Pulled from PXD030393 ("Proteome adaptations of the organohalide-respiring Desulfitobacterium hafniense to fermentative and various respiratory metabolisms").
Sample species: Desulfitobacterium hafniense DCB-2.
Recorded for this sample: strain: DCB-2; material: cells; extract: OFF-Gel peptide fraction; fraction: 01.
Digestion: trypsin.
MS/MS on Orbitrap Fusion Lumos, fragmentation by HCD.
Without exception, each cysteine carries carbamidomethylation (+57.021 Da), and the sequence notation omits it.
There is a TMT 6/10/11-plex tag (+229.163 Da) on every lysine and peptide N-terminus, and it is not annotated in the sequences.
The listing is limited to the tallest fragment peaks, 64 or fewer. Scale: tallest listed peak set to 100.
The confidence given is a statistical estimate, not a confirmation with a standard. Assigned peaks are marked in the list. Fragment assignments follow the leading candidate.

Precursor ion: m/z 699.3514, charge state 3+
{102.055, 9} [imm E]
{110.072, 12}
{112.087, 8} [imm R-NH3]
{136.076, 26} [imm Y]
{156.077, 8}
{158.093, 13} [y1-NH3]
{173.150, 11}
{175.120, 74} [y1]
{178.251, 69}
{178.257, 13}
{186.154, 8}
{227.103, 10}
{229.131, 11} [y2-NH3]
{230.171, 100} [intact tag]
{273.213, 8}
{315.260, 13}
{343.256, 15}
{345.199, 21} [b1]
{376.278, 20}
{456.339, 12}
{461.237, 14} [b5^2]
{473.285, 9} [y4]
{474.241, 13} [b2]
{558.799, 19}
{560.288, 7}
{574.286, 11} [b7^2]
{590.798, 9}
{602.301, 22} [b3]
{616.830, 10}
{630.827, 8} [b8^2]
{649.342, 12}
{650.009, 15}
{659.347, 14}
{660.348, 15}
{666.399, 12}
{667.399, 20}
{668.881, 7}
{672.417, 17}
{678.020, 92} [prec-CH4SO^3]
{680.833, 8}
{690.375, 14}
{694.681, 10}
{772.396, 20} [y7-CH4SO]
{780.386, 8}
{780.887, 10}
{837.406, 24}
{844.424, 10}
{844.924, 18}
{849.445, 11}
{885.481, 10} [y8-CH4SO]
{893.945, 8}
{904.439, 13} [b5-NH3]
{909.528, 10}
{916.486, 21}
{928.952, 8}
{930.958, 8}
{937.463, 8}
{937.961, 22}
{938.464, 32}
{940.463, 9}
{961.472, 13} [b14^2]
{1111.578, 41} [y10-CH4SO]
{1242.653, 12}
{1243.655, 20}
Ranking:
1. DEQYRPEISM(+15.99)ENLAR (prob. 0.99)
PTMs: oxidation on M10; Formula: C85[13C]4H143N24[15N]O31S; Calculated mass: 2095.0207 Da; Mass error: +5.6 ppm; Protein match: acetyl-CoA C-acetyltransferase (Dhaf_0602, B8FV22); Taxon: Desulfitobacterium hafniense; Order not shown by the fragments: Y4-R5, P6-E7, S9-E11, N12-A14